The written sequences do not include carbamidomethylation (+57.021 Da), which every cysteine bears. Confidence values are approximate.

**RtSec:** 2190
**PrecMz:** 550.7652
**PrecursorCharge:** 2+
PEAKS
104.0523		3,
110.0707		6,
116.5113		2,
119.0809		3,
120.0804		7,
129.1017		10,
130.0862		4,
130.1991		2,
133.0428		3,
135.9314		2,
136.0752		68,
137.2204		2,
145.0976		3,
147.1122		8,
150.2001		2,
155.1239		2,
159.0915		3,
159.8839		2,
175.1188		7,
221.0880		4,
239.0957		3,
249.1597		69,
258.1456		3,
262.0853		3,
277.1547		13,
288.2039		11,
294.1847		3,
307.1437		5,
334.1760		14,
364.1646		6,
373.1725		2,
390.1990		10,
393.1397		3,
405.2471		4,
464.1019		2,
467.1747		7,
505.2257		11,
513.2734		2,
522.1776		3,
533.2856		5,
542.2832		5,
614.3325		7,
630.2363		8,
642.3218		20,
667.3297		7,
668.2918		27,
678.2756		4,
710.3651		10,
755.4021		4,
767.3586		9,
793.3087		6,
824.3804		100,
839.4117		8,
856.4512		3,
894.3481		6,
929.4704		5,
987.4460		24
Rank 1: LYGVYDNEK
Est. probability: 99%
Modified residues: none
Formula: C50H73N11O17
Mass error: -2.5 ppm
Bonds covered: 7 of 8
Species: Homo sapiens
Observed mass: 1099.516 Da
Order not fixed by the main ion series: N7-E8
Identified fragments: y1 (147.1122); y3 (390.1990); y4 (505.2257); y5 (668.2918); y6 (767.3586); y7 (824.3804); y8 (987.4460); b2 (277.1547); b3 (334.1760); y1-H2O (129.1017); y1-NH3 (130.0862); y2-H2O (258.1456); y3-NH3 (373.1725); a2 (249.1597); YDN internal (393.1397); immonium Y (136.0752)

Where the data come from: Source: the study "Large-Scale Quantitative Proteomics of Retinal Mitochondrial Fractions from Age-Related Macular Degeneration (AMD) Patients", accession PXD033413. Organism(s): Homo sapiens. Sample conditions: material: retinal pigment epithelium, organelle-enriched fraction; clinical group: no AMD (Minnesota Grading System stage 1). Digestion enzyme: trypsin. Source instrument: Orbitrap Fusion Lumos.